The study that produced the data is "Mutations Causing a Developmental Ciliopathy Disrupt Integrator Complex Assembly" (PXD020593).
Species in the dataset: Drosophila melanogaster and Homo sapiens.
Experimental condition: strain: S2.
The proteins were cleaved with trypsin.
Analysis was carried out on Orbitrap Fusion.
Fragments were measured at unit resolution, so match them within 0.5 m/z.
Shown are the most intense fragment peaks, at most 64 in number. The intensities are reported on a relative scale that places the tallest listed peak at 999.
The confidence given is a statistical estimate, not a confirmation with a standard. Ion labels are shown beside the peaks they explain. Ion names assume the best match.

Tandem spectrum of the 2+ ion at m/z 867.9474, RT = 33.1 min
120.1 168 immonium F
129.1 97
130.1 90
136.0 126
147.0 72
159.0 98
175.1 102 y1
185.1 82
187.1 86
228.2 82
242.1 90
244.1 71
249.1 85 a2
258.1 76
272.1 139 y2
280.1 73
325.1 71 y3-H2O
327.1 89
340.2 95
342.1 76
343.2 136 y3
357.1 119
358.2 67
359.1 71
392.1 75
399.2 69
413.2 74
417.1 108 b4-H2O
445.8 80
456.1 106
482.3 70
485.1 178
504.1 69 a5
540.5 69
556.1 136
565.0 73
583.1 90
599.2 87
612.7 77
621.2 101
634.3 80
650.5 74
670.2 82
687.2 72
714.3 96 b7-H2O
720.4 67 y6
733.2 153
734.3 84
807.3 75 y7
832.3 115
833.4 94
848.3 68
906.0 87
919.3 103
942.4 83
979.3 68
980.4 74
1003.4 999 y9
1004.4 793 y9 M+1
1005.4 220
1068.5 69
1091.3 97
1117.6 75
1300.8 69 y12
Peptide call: EFTGPSLPVSMVFAPR
ID confidence: 99%
Modifications: none
Error: -0.5 ppm
Matched intensity: 40%
Bond coverage: 7 of 15
From protein: Nuclear pore complex protein Nup98-Nup96 (Nup98-96, Q9VCH5)
Species: Drosophila melanogaster
Neutral mass: 1733.880 Da
Order not shown by the fragments: E1-G4, P5-L7, P8-V9, M11-F13